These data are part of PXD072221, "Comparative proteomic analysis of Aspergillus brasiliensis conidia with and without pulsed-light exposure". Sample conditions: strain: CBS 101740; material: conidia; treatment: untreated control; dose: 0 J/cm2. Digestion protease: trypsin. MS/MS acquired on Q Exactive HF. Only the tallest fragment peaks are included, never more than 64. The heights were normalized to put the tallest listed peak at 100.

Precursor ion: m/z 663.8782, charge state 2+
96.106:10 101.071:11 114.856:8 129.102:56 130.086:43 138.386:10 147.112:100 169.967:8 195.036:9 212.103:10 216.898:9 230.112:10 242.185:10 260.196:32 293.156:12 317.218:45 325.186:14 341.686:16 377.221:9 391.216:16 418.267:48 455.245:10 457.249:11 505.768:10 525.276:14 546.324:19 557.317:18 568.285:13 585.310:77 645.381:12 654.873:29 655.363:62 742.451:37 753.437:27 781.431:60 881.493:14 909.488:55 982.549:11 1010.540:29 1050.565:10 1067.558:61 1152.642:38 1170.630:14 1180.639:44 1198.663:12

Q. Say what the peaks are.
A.
147.112: y1 +K
260.196: y2 +L
317.218: y3 +G
418.267: y4 +T
546.324: y5 +Q
645.381: y6 +V
742.451: y7 +P
1170.630: y11
457.249: b4
585.310: b5 +Q
341.686: b6(2+) +P
781.431: b7 +V
391.216: b7(2+)
909.488: b8 +Q
455.245: b8(2+)
1010.540: b9 +T
505.768: b9(2+)
1067.558: b10 +G
1180.639: b11 +L
129.102: y1-18
130.086: y1-17
242.185: y2-18
1152.642: y11-18
568.285: b5-17
525.276: b10-18(2+)
557.317: a5
753.437: a7
881.493: a8
654.873: p-18(2+)
655.363: p-17(2+)
212.103: int QT-18
230.112: int QT
325.186: int QPV
101.071: Imm-Q

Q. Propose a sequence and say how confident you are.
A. RSVNQPVQTGLK [99%]

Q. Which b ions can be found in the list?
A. b4, b5, b6, b7, b8, b9, b10 and b11.

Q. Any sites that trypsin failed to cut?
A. 1, C-terminal to R1.

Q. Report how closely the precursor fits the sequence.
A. Against the calculated m/z of 663.8781, the error is +0.2 ppm.